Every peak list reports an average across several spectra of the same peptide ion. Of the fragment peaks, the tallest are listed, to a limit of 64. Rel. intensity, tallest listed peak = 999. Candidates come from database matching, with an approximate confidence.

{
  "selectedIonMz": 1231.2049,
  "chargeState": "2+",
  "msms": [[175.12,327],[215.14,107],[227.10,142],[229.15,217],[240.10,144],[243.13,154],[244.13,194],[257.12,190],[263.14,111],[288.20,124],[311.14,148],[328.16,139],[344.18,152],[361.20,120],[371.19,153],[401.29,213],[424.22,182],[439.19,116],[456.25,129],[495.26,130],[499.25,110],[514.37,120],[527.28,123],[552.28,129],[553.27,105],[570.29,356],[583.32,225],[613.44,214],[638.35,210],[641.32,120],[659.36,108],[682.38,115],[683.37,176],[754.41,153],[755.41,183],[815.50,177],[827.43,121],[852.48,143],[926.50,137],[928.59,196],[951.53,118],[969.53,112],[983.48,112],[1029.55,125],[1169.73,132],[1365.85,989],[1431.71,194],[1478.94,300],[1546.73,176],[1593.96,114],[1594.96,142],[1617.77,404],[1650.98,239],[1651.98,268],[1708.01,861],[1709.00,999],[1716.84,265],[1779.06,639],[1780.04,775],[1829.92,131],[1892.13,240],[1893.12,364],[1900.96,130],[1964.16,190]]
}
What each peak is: 175.12 y1, 288.20 y2, 401.29 y3, 514.37 y4, 613.44 y5, 815.50 y7, 928.59 y8, 1169.73 y10, 1365.85 y12, 1478.94 y13, 1593.96 y14, 1650.98 y15, 1708.01 y16, 1892.13 y18, 243.13 b2, 371.19 b3, 499.25 b4, 570.29 b5, 683.37 b6, 754.41 b7, 983.48 b10, 552.28 b5-H2O, 553.27 b5-NH3, 215.14 a2, 257.12 QQ internal, 328.16 QQA internal, 1594.96 y14 isotope, 1651.98 y15 isotope, 1709.00 y16 isotope, 1893.12 y18 isotope
Hits: {"LEQQALAGGDLPVQILSDVILLR": 0.99}
Chemical formula: C110H189N29O34
Theoretical neutral mass: 2460.3952 Da
Share of listed intensity explained: 55%
Protein: ATP-dependent DNA helicase YoaA (yoaA, P76257)
Order not shown by the fragments: L1-E2, P12-V13, Q14-I15, S17-D18

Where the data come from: The sample comes from Escherichia coli. Peptides were fragmented with HCD.